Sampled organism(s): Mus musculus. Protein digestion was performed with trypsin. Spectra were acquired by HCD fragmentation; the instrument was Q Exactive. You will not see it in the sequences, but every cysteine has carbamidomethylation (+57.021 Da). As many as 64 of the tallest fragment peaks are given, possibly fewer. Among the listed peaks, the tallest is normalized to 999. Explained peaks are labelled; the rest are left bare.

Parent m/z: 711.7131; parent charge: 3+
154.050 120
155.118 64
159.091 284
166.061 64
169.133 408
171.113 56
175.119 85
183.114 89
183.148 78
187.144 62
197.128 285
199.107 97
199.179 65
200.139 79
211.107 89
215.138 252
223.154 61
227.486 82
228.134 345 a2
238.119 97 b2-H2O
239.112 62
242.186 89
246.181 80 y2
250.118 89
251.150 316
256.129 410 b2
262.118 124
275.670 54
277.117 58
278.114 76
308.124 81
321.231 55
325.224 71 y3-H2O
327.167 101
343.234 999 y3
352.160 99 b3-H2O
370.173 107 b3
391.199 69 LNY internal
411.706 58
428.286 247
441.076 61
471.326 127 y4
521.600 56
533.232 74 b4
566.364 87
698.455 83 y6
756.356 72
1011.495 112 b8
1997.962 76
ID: (+27.99)-NLNYLHLDYNFNLKPVK
P(correct): 65%
Observed mass: 2132.117 Da